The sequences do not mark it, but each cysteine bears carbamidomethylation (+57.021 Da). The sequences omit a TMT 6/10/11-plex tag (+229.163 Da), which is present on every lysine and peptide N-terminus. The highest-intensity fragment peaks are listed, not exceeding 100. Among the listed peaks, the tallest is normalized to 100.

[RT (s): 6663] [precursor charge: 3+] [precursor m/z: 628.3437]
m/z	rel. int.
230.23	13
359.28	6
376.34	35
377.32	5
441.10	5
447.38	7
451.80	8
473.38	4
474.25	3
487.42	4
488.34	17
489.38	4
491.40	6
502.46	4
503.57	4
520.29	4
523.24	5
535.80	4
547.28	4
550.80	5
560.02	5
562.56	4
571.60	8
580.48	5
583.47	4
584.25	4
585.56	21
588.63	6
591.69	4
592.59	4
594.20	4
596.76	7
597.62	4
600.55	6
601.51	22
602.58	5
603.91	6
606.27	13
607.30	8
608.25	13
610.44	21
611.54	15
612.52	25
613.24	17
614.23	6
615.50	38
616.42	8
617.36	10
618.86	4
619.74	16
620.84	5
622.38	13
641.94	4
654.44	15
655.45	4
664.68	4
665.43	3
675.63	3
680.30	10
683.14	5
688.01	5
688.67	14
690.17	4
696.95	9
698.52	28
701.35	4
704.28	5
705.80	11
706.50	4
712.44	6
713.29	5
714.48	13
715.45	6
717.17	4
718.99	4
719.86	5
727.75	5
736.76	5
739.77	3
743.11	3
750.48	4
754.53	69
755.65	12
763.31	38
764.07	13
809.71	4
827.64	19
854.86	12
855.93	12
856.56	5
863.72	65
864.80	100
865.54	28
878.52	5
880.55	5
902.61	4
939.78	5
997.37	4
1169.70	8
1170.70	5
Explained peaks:
y1: 376.34
y3: 654.44
y6^2: 487.42
y8: 1169.70
y8^2: 585.56
y9^2: 641.94
y10^2: 698.52
y11^2: 763.31
b2: 488.34
b3: 601.51
b4: 714.48
b9^2: 615.50
b10^2: 696.95
b11^2: 754.53
y2-H2O: 473.38
p-H2O^3: 622.38
y1 13C: 377.32
b2 13C: 489.38
b3 13C: 602.58
y3 13C: 655.45
b4 13C: 715.45
y8 13C: 1170.70
Best match: EEIIPVAPEYDK with a sodium ion in place of a proton (+21.982 Da); the site is not settled [90%]
From protein: Medium-chain specific acyl-CoA dehydrogenase, mitochondrial (Acadm, P45952)
Taxon: Mus musculus

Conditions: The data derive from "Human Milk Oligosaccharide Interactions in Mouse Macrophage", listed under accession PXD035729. The specimen is from Mus musculus. Experimental condition: strain: RAW 264.7; material: macrophage cells; extract: streptavidin enrichment of probe-crosslinked proteins. Digestion enzyme: trypsin. Fragmentation: CID. Fragment masses are of low resolution, good to about 0.5 m/z.